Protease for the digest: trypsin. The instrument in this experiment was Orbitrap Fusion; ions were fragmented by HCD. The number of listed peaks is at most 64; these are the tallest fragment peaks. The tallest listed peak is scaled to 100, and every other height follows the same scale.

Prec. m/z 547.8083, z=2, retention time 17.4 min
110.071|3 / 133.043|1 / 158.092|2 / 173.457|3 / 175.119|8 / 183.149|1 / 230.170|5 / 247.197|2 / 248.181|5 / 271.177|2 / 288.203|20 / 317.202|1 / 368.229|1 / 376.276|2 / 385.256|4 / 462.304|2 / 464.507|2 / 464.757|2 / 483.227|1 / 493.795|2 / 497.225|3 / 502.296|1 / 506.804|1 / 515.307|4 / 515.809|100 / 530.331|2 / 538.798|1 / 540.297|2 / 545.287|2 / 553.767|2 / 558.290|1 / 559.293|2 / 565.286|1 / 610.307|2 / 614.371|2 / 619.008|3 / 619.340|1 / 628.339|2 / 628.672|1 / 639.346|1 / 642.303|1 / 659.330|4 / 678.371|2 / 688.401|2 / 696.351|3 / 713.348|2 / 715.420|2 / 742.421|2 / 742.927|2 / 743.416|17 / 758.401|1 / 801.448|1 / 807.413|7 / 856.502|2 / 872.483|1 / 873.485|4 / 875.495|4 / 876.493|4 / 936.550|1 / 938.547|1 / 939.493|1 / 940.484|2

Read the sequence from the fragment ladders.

Precursor (2+) at m/z 547.8083: neutral mass 1093.602 Da.

We read the y series from the C-terminus, starting from water plus a proton (19.018):
y1 175.119: +156.101 = R
y2 288.203: +113.084 = L/I
y4 530.331: +242.128 = a gap that could be E + L/I
Between the last y ion and the whole peptide (MH+): 564.28 = residues not identified by this step

The b series is read from the N-terminus and starts from a proton (1.007):
b1 317.202: +316.195 = S with the terminal +229.16
b3 565.286: +248.084 = a gap that could be M(+15.99) + T
b4 678.371: +113.085 = L/I
b5 807.413: +129.042 = E
The last b ion falls 269.19 short of MH+ minus water, which corresponds to a gap that could be L/I + R

That gives [+229.1629]-S(248.084 Da)LELR; these steps do not settle the rest. Each L may be isoleucine.

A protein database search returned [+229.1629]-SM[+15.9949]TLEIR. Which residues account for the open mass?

M[+15.9949]T weighs 248.083, for the gap of 248.084.
Total: 1093.600 Da calculated, 1093.602 Da from the precursor.

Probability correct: 99%
Peak assignments: 515.809 [parent-CH4SO++], 288.203 [y2], 743.416 [b5-CH4SO], 175.119 [y1], 807.413 [b5], 230.170 [tag ion], 614.371 [b4-CH4SO], 530.331 [y4], 271.177 [y2-NH3], 856.502 [b6-CH4SO], 158.092 [y1-NH3], 678.371 [b4], 317.202 [b1], 565.286 [b3], 538.798 [parent-H2O++]